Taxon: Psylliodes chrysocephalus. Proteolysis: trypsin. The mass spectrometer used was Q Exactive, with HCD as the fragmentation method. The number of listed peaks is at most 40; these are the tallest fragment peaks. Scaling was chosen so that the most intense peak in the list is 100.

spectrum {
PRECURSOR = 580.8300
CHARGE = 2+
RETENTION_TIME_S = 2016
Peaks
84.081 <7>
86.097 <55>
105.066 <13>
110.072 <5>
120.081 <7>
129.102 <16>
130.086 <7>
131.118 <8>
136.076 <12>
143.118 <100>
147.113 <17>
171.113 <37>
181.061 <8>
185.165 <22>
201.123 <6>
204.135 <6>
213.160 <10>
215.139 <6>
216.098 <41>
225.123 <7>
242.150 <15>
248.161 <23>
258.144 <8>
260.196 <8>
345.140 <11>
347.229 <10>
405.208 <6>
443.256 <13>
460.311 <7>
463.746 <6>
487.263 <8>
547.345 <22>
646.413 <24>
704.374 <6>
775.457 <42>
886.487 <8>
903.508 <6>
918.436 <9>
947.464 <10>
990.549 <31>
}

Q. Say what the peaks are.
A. 147.113 [y1], 248.161 [y2], 347.229 [y3], 460.311 [y4], 547.345 [y5], 646.413 [y6], 775.457 [y7], 903.508 [y8], 990.549 [y9], 171.113 [b2], 258.144 [b3], 129.102 [y1-H2O], 130.086 [y1-NH3], 886.487 [y8-NH3], 443.256 [y8-H2O++], 487.263 [y9-NH3++], 143.118 [a2], 185.165 [internal-LV-CO], 201.123 [internal-IS], 213.160 [internal-LV], 216.098 [internal-SQ], 345.140 [internal-SQE], 84.081 [immonium K-NH3], 86.097 [immonium L/I]

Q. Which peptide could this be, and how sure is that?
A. GISQEVSLVTK
Chance of being right: 99%
Next best: none

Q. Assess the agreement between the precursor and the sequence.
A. Against the calculated m/z of 580.8297, the error is +0.5 ppm.

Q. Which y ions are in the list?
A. y1, y2, y3, y4, y5, y6, y7, y8 and y9.

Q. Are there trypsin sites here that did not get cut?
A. No site was missed.

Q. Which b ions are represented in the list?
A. b2 and b3.